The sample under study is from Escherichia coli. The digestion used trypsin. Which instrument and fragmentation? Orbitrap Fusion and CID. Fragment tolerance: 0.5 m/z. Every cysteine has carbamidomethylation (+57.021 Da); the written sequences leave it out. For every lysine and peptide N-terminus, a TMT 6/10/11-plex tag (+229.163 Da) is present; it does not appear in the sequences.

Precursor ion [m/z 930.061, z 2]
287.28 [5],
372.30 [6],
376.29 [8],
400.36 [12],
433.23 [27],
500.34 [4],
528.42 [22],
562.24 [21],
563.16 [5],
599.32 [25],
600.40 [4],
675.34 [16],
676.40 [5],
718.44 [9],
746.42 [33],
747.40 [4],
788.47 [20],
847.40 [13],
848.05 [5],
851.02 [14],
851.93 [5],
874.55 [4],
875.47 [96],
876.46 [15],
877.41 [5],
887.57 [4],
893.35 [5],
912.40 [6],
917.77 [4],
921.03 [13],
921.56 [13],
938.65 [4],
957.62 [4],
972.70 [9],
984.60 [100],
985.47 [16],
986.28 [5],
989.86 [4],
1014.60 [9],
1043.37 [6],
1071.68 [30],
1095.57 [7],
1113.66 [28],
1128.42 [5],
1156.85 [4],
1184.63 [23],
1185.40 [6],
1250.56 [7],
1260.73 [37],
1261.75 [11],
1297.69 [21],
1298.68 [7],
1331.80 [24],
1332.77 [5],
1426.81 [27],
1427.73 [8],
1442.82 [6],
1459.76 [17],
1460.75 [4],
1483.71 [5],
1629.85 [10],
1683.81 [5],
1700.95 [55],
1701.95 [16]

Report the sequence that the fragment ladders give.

The precursor has m/z 930.061 and charge 2+, which gives a neutral mass of 1858.107 Da.

Here is the y series, read from the C-terminus and starting from water plus a proton (19.018):
y1 376.29: +357.27 = K(+229.16)
y2 433.23: +56.94 = G
y3 562.24: +129.01 = E
y4 675.34: +113.10 = L/I
y5 788.47: +113.13 = L/I
y6 887.57: +99.10 = V
y7 984.60: +97.03 = P
y8 1113.66: +129.06 = E
y9 1260.73: +147.07 = F
y10 1331.80: +71.07 = A
y11 1459.76: +127.96 = Q
From: last y ion; to: whole peptide (MH+); difference: 399.35 = a mass that would fit A + V, or G + L/I, after taking off the terminal +229.16

b ions read from the N-terminal end; the starting point is a proton (1.007):
b1 287.28: +286.27 = G with the terminal +229.16
b2 400.36: +113.08 = L/I
b3 528.42: +128.06 = Q
b4 599.32: +70.90 = A
b5 746.42: +147.10 = F
b6 875.47: +129.05 = E
b7 972.70: +97.23 = P
b8 1071.68: +98.98 = V
b9 1184.63: +112.95 = L/I
b10 1297.69: +113.06 = L/I
b11 1426.81: +129.12 = E
b12 1483.71: +56.90 = G
What remains between the final b ion and the whole peptide (MH+, less water)? 357.39 = K(+229.16)

The matched sequence, GIQAFEPVLIEGK, has a theoretical mass of 1858.097 Da. The ladders do not distinguish L from I.

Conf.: 99%
What each peak is: y1 = 376.29; y2 = 433.23; y3 = 562.24; y4 = 675.34; y5 = 788.47; y6 = 887.57; y7 = 984.60; y8 = 1113.66; y9 = 1260.73; y10 = 1331.80; y11 = 1459.76; b1 = 287.28; b2 = 400.36; b3 = 528.42; b4 = 599.32; b5 = 746.42; b6 = 875.47; b7 = 972.70; b8 = 1071.68; b9 = 1184.63; b10 = 1297.69; b11 = 1426.81; b12 = 1483.71; y8-H2O = 1095.57; y11-NH3 = 1442.82; a2 = 372.30; a3 = 500.34; a5 = 718.44; precursor-H2O++ = 921.03; y3 iso1 = 563.16; b4 iso1 = 600.40; y4 iso1 = 676.40; b5 iso1 = 747.40; b6 iso1 = 876.46; y7 iso1 = 985.47; y9 iso1 = 1261.75; b10 iso1 = 1298.68; y10 iso1 = 1332.77; b11 iso1 = 1427.73; y11 iso1 = 1460.75